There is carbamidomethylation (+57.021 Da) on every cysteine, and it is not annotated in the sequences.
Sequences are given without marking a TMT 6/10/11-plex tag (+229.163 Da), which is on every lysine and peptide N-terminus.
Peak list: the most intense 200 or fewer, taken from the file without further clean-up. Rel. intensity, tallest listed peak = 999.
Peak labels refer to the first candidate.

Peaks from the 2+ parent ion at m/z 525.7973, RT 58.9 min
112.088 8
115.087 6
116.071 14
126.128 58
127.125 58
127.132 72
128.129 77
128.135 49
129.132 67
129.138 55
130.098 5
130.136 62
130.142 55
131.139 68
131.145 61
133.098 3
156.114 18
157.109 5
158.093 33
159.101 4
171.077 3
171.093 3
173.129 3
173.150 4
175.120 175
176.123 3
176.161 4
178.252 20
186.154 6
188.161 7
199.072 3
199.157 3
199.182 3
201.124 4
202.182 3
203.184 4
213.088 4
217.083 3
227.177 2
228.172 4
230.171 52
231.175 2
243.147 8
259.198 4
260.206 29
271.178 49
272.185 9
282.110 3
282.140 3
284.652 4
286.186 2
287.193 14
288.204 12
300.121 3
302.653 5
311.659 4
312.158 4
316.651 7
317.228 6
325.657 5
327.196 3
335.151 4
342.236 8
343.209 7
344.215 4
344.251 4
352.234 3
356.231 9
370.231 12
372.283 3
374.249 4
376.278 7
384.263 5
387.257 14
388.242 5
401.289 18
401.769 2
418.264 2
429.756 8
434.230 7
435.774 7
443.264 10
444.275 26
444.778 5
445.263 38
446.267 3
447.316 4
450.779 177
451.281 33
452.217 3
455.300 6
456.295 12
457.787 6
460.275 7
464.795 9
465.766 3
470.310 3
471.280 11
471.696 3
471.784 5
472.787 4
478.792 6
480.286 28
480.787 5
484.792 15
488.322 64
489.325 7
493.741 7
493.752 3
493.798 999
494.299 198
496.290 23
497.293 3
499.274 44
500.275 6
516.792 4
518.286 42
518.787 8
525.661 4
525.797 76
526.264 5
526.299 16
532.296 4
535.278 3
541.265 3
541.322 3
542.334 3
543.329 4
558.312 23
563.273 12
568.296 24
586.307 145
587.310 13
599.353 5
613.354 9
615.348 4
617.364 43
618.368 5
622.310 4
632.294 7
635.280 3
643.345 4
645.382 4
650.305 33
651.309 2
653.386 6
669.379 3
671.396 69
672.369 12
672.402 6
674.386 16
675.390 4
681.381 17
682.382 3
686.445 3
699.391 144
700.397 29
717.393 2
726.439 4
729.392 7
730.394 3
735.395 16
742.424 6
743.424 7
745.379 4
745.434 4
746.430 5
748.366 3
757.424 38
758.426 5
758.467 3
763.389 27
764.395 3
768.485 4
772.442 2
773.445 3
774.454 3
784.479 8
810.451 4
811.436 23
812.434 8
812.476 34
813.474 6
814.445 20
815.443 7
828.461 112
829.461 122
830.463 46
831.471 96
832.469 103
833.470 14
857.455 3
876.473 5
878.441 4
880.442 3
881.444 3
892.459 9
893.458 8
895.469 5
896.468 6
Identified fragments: [(175.12, "y1 +R"), (288.20, "y2 +I"), (401.29, "y3 +L"), (488.32, "y4 +S"), (617.36, "y5 +E"), (287.19, "b1 +G"), (434.23, "b2 +M(+15.99)"), (563.27, "b3 +E"), (650.31, "b4 +S"), (763.39, "b5 +L"), (876.47, "b6 +I"), (157.11, "y1-H2O"), (158.09, "y1-NH3"), (271.18, "y2-NH3"), (384.26, "y3-NH3"), (470.31, "y4-H2O"), (599.35, "y5-H2O"), (700.40, "y6-CH4SO"), (370.23, "b2-CH4SO"), (499.27, "b3-CH4SO"), (586.31, "b4-CH4SO"), (632.29, "b4-H2O"), (699.39, "b5-CH4SO"), (745.38, "b5-H2O"), (812.48, "b6-CH4SO"), (259.20, "a1"), (535.28, "a3"), (622.31, "a4"), (735.40, "a5"), (493.80, "parent-CH4SO^2"), (516.79, "parent-H2O^2"), (525.80, "parent^2"), (112.09, "Imm-R-NH3"), (230.17, "whole tag"), (126.13, "reporter"), (127.13, "reporter"), (127.13, "reporter"), (128.13, "reporter"), (128.14, "reporter"), (129.13, "reporter"), (129.14, "reporter"), (130.14, "reporter"), (130.14, "reporter"), (131.14, "reporter"), (131.15, "reporter"), (176.12, "y1 M+1"), (231.18, "whole tag M+1"), (489.33, "y4 M+1"), (494.30, "parent-CH4SO^2 M+1"), (500.28, "b3-CH4SO M+1"), (526.30, "parent^2 M+1"), (587.31, "b4-CH4SO M+1"), (618.37, "y5 M+1"), (651.31, "b4 M+1"), (764.40, "b5 M+1"), (813.47, "b6-CH4SO M+1")]
Best match: GM(+15.99)ESLIR, tentative, 50%; GM(+15.99)ESIIR, tentative, 50%
Precursor neutral mass: 1049.580 Da

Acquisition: The sample derives from Desulfitobacterium hafniense DCB-2. Sample conditions: strain: DCB-2; material: cells; extract: OFF-Gel peptide fraction; fraction: 06. The digestion used trypsin. How were the spectra acquired? On Orbitrap Fusion Lumos, using HCD.